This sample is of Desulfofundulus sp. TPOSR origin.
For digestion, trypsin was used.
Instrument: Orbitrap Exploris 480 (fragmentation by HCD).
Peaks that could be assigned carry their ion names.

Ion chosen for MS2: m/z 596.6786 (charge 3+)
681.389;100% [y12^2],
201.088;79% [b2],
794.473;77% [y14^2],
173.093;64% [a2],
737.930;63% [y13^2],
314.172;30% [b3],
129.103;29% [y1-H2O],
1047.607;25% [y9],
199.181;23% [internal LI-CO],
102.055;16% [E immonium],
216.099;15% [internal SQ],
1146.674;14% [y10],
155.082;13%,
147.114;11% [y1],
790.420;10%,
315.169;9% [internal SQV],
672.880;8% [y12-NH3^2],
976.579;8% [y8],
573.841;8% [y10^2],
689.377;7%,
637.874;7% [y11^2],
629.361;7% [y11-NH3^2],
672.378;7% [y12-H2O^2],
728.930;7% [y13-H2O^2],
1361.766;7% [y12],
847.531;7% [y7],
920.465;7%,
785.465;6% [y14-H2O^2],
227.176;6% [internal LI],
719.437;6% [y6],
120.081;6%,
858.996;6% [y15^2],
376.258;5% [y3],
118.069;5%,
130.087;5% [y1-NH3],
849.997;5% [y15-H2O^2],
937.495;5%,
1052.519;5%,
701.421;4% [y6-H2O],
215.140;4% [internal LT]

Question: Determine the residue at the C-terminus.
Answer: Lysine, i.e. K.

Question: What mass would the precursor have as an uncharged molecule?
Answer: Taking the proton mass 1.00728 off the m/z and then multiplying by 3 gives 1787.014 Da.

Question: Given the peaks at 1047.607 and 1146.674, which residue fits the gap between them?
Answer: Gap 99.067: valine (V), residue mass 99.068.

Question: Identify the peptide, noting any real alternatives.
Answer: AELISQVAEKTELTKK (0.99)

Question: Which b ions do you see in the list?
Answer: b2 and b3.